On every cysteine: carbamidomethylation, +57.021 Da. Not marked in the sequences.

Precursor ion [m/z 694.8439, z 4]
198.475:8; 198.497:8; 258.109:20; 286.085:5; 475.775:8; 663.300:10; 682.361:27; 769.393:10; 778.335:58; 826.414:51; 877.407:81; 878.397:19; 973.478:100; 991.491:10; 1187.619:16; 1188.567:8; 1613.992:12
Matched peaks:
682.361  y6
769.393  y7 +S
826.414  y8 +G
973.478  y9 +F
1187.619  y11 +TI
258.109  b3 +EGA
Call: EGAEQVIQEVYNSAATIFGSPSHVSR
Posterior probability: 60%

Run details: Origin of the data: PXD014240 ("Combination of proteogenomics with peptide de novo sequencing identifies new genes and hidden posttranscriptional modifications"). The origin of the sample is Sordaria macrospora. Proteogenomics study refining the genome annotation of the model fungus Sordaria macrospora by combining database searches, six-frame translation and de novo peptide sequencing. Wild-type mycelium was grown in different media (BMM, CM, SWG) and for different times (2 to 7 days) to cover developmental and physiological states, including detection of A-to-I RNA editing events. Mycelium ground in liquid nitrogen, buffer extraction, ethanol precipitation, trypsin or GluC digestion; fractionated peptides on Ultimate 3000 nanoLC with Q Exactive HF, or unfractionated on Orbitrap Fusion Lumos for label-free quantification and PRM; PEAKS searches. Sample details: strain: R19027 (wild type); genotype: wild type; genome: PRJNA391581; material: mycelium; time: 7 days; medium: BMM liquid medium; method: trypsin digestion, pH 8. Proteolytic enzyme: trypsin.